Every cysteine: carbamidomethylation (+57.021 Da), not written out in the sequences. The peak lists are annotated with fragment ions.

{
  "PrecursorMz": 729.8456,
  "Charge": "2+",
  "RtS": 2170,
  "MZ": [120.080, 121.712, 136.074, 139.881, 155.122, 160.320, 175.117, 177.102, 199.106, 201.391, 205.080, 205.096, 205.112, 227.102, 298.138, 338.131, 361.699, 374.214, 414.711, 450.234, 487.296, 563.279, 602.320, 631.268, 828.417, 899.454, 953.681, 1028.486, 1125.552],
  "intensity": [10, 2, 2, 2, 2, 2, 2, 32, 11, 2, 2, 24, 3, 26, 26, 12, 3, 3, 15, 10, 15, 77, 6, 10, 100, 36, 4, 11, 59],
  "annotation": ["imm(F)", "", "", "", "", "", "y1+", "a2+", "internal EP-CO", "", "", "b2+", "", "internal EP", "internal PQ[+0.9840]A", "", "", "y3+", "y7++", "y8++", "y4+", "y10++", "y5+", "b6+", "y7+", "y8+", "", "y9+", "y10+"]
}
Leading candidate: GFEPQ[+0.9840]APEDLAQR, 99%
Mods: deamidation on Q5
Formula: C63H95N17O23
Matched intensity: 93%
From protein: DNA-directed RNA polymerase II subunit GRINL1A (POLR2M, P0CAP2)
Residues: 7-19
Precursor neutral mass: 1457.677 Da

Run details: The analysed material came from Homo sapiens. Proteolysis was carried out with trypsin. Peptides were fragmented with HCD.